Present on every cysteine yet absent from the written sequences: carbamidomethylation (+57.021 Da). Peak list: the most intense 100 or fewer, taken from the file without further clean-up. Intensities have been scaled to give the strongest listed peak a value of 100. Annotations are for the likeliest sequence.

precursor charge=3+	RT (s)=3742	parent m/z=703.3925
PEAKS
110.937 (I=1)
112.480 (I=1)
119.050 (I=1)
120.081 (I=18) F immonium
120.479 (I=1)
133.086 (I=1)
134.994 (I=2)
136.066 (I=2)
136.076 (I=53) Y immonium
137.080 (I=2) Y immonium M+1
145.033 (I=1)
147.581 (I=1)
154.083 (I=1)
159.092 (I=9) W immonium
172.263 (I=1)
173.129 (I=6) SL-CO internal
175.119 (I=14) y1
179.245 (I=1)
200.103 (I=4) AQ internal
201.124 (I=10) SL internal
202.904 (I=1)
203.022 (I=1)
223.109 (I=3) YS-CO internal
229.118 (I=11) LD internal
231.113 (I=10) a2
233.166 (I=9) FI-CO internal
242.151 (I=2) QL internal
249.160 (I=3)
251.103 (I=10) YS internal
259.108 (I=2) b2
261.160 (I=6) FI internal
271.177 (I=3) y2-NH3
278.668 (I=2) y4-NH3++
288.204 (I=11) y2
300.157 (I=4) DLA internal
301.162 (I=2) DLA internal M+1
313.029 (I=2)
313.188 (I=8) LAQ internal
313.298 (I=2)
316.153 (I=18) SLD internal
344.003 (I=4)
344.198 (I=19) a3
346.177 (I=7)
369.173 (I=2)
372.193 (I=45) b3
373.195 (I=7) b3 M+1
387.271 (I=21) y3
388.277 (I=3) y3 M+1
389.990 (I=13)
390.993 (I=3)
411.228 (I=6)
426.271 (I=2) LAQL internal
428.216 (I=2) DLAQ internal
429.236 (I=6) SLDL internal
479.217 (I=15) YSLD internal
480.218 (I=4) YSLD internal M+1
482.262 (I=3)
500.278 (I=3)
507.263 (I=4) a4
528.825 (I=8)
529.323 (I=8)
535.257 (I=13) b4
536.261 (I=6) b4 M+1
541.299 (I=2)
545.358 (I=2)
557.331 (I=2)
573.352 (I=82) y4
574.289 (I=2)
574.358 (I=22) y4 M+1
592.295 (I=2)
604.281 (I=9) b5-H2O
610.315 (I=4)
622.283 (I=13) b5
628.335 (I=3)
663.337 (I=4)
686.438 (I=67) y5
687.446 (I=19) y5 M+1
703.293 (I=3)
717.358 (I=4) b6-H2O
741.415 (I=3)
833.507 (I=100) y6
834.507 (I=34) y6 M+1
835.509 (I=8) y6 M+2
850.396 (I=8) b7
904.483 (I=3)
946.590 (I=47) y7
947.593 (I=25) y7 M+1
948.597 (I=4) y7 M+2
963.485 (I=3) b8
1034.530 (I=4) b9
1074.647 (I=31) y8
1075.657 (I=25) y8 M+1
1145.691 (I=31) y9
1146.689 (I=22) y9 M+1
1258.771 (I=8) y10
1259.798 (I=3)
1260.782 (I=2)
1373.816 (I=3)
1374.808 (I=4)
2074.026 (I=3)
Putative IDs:
  (pyro)-QFIYSLDLAQLFIWVLR, probability 99%
Modified residues: cyclisation to pyroglutamate on the N-terminus
Monoisotopic mass: 2107.1506 Da
Explained intensity: 88%
Cleavages seen: 14 of 16
Source protein: GDP-L-fucose synthase (GFUS, Q13630)
Position in protein: 216-232

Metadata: The analysed material came from Homo sapiens. Proteins were proteolysed with trypsin. The fragments were produced by HCD.